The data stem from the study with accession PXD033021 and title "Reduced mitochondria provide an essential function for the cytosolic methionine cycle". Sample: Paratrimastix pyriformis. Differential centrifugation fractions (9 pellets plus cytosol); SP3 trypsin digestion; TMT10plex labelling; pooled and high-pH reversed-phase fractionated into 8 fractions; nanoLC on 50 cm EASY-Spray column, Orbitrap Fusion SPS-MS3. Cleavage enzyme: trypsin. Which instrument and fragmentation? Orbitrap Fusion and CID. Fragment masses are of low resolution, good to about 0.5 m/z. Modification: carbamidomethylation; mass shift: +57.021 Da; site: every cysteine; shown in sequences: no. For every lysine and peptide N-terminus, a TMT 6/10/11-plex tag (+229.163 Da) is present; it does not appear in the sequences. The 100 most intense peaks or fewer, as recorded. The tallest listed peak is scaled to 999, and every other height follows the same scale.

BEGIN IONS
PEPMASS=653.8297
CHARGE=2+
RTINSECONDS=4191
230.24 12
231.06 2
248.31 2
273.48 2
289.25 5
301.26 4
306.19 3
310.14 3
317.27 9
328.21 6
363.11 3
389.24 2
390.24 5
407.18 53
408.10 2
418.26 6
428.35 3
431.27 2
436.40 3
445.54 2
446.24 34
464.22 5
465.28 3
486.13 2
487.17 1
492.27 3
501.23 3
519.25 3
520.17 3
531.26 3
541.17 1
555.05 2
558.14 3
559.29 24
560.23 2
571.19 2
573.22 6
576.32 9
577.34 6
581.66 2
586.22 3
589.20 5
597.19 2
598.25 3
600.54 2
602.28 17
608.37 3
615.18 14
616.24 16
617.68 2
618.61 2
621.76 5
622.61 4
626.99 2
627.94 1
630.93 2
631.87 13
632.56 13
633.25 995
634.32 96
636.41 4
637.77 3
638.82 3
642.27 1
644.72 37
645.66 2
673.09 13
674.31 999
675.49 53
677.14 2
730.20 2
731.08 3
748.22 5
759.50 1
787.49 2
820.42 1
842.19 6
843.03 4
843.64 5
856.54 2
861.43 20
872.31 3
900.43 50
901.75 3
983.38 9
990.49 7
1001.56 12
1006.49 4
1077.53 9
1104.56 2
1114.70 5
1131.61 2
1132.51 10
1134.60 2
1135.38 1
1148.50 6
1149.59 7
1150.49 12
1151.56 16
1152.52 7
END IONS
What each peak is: 407.18 (y3 +TMR) | 633.25 (y5 +PE) | 446.24 (b2 +SE) | 559.29 (b3 +L) | 674.31 (b4 +D) | 900.43 (b6 +PE) | 644.72 (precursor-H2O++) | 408.10 (y3 isotope) | 560.23 (b3 isotope) | 634.32 (y5 isotope) | 675.49 (b4 isotope)
Putative peptide: SELDPETMR (very high)
Modified residues: only the fixed ones; Theoretical neutral mass: 1305.6438 Da; Precursor error: +0.8 ppm; Bond coverage: 4 of 8; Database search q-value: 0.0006; Protein match: acetyl-CoA carboxytransferase (PAPYR_5624, A0ABQ8UHD7); Protein positions: 1198-1206; Stretches of unproven order: S1-E2, P5-E6, T7-R9